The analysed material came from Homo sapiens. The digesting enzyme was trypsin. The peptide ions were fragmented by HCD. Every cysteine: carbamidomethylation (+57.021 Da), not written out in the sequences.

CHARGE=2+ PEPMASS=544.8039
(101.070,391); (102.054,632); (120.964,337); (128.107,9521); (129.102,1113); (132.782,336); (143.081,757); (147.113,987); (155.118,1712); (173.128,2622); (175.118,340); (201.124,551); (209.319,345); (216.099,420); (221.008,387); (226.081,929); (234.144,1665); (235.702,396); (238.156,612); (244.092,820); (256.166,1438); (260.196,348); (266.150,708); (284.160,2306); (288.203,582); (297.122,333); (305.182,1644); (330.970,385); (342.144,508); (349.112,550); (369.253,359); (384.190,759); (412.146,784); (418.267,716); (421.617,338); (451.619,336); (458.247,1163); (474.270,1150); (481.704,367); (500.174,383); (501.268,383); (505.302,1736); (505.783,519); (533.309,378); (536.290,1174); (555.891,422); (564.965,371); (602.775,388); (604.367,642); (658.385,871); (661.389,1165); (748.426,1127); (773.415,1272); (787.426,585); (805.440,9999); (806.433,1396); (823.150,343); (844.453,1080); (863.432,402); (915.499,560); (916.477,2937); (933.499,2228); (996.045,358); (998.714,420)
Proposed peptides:
#1 [+42.0106]-LQGSGVSLASK | high
Elemental formula: C46H81N13O17; Calculated mass: 1087.5873 Da; Matched intensity: 66%; From protein: Neuroblast differentiation-associated protein AHNAK (AHNAK, Q09666); Protein positions: 5848-5858; Organism: Homo sapiens; Residues whose order the peaks leave open: none
Fragment assignments: 101.070 is Imm-Q, 128.107 is a_1, 129.102 is y_1-H2O, 147.113 is y_1, 173.128 is internal SL-CO, 201.124 is internal SL, 234.144 is y_2, 256.166 is a_2, 266.150 is b_2-H2O, 284.160 is b_2, 305.182 is y_3, 418.267 is y_4, 458.247 is y_10-H2O++, 505.302 is y_5, 536.290 is prec-NH3++, 604.367 is y_6, 661.389 is y_7, 748.426 is y_8, 787.426 is y_9-H2O, 805.440 is y_9, 915.499 is y_10-H2O, 916.477 is y_10-NH3, 933.499 is y_10